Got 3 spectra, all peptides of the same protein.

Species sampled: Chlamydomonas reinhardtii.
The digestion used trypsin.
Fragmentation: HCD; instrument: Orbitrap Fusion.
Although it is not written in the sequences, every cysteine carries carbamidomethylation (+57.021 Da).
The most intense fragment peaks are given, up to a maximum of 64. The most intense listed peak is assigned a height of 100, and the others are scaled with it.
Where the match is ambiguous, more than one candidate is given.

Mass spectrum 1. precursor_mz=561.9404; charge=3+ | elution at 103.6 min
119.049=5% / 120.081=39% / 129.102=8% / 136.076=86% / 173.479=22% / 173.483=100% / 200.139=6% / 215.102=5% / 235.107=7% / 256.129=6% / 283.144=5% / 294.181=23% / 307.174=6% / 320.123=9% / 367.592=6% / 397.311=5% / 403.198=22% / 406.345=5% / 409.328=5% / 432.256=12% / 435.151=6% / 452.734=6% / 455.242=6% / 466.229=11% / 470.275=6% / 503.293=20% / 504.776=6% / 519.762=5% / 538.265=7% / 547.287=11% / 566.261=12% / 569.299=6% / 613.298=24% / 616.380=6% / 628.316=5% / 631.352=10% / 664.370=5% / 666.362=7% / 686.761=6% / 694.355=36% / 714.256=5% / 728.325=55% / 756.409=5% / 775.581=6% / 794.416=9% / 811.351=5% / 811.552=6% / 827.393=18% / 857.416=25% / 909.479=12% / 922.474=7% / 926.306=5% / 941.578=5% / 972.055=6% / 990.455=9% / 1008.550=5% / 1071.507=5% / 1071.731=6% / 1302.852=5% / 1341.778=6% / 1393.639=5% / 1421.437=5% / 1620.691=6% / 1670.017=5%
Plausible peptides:
* KYPSAFYVDFGDFK 99%
Fragment annotation: 136.076 Imm-Y; 728.325 y6; 120.081 Imm-F; 694.355 b6; 857.416 b7; 613.298 y5; 294.181 y2; 403.198 internal PSAF; 827.393 y7; 566.261 internal PSAFY; 466.229 y4; 547.287 b5; 320.123 internal DFG; 990.455 y8; 129.102 y1-H2O; 666.362 a6; 256.129 internal PSA; 435.151 internal DFGD; 215.102 internal VD; 1071.507 b9

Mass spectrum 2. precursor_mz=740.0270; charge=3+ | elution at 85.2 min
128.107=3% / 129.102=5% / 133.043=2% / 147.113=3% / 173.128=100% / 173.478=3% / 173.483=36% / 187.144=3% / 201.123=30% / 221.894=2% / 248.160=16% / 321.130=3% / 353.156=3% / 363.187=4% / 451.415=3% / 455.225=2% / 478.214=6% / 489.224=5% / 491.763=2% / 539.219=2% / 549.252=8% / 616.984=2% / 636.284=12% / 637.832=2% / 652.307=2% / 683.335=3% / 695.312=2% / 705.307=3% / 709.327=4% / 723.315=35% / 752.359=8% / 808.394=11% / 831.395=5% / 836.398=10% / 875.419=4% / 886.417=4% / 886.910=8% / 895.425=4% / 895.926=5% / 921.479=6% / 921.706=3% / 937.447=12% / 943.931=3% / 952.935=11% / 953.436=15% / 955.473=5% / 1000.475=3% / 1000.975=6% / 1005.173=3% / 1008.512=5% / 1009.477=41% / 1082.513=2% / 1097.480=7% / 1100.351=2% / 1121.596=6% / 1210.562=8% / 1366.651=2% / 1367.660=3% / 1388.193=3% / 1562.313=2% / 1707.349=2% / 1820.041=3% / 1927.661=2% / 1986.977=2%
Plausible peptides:
* TVLDQGTHGVLCTLSSADDTK 99%
Fragment annotation: 173.128 a2; 1009.477 y19(2+); 723.315 y7; 201.123 b2; 248.160 y2; 953.436 y18(2+) 13C; 636.284 y6; 937.447 y9; 952.935 y18(2+); 836.398 y8; 886.910 y17-NH3(2+); 549.252 y5; 1210.562 y11; 752.359 y14(2+); 1097.480 y10; 1000.975 y19-H2O(2+) 13C; 478.214 y4; 1121.596 b11; 129.102 y1-H2O; 1008.512 b10; 831.395 y16(2+); 895.926 y17(2+) 13C; 363.187 y3; 895.425 y17(2+); 886.417 y17-H2O(2+); 1367.660 y13 13C; 1000.475 y19-H2O(2+); 147.113 y1; 705.307 y7-H2O; 943.931 y18-H2O(2+); 353.156 y7-H2O(2+); 455.225 b9(2+); 1366.651 y13; 133.043 Imm-C(cam)

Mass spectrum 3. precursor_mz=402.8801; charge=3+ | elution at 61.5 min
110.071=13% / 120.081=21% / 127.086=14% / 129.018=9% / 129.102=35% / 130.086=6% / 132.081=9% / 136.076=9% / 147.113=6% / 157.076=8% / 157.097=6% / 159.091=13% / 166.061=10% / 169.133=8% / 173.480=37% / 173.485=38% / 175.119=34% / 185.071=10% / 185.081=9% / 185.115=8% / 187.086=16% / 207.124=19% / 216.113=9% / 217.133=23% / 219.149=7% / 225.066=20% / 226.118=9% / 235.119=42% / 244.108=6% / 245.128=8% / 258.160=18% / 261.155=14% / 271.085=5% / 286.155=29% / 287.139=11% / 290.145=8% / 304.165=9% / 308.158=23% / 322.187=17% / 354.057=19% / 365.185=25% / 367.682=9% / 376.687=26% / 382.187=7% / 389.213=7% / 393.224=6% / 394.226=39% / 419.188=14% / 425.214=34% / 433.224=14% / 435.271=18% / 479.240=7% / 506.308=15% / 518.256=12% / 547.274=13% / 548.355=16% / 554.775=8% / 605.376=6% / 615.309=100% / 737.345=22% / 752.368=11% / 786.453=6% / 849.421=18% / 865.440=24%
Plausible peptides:
* LPFPHPVEDR 99%
Fragment annotation: 615.309 y5; 175.119 y1; 425.214 y7(2+); 376.687 y6(2+); 365.185 y9(3+); 308.158 y5(2+); 120.081 Imm-F; 849.421 y7; 419.188 y3; 547.274 y9(2+); 110.071 Imm-H; 518.256 y4; 752.368 y6; 367.682 y6-H2O(2+); 290.145 y2; 382.187 internal FPH; 479.240 internal PFPH

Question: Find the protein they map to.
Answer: DUF2470 domain-containing protein (CHLRE_02g098250v5, A8I247).

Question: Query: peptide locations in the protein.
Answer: TVLDQGTHGVLCTLSSADDTK (92-112), KYPSAFYVDFGDFK (191-204), LPFPHPVEDR (298-307).

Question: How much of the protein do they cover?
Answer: 45 of 336 amino acid residues (13%).